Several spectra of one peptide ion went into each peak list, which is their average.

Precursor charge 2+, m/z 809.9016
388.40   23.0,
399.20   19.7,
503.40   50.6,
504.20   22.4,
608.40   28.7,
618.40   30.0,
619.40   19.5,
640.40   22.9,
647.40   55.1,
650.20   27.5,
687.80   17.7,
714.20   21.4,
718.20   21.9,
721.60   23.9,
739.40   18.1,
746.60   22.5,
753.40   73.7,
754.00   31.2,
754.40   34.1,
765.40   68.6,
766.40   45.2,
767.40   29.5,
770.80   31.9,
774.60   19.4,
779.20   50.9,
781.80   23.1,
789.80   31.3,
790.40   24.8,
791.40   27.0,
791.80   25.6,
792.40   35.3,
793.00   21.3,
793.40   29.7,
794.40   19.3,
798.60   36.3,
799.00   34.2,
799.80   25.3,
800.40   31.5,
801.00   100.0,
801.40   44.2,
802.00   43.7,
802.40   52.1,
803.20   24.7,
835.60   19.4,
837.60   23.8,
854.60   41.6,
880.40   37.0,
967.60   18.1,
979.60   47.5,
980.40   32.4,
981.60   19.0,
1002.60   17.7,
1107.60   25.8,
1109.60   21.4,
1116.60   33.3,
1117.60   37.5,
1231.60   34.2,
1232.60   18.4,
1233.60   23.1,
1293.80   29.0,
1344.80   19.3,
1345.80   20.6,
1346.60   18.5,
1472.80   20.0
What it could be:
#1 IPDGEKVDFDDIQK - 99%
Modified residues: none | Monoisotopic mass: 1617.7886 Da | Cleavages seen: 11 of 13 | Order taken from the database: P2-D3, G4-E5
What each peak is: p-H2O^2 = 801.00; y13^2 = 753.40; y6 = 765.40; y11^2 = 647.40; y4 = 503.40; y8 = 979.60; b8 = 854.60; y7 = 880.40; b11 = 1231.60; b10 = 1116.60; y8 isotope = 980.40; y5 = 618.40; y11 = 1293.80; y9 = 1107.60; y3 = 388.40; b6 = 640.40; y4 isotope = 504.20; b13 = 1472.80; b12 = 1344.80; b11 isotope = 1232.60; b7 = 739.40

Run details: Taxon: Danio rerio. Note that fragmentation was by CID. MS2 resolution: low (0.5 m/z tolerance).